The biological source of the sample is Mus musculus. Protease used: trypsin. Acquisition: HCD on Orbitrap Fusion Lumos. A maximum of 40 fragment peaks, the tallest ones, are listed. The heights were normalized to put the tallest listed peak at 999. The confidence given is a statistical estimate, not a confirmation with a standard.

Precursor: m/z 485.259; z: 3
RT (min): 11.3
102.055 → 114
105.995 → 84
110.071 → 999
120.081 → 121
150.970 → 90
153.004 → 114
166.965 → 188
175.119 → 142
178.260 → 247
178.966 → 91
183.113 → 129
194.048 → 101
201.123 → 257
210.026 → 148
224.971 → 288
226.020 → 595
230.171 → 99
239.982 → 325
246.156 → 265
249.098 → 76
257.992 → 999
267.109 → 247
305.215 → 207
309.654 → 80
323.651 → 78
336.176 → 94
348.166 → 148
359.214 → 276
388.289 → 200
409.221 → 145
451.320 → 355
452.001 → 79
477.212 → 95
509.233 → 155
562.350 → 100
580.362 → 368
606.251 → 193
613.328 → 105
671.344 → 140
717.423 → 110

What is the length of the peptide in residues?
The peptide has 9 residues.

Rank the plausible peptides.
EVHEELHEK[+304.2071]
Conf.: near certain

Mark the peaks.
  451.320 y1
  580.362 y2
  717.423 y3
  359.214 y3 2+
  613.328 y7 2+
  409.221 y7 3+
  562.350 y2-H2O
  348.166 b3-H2O
  477.212 b4-H2O
  606.251 b5-H2O
  102.055 a1
  201.123 a2
  509.233 internal HEEL
  110.071 immonium H
  305.215 tag ion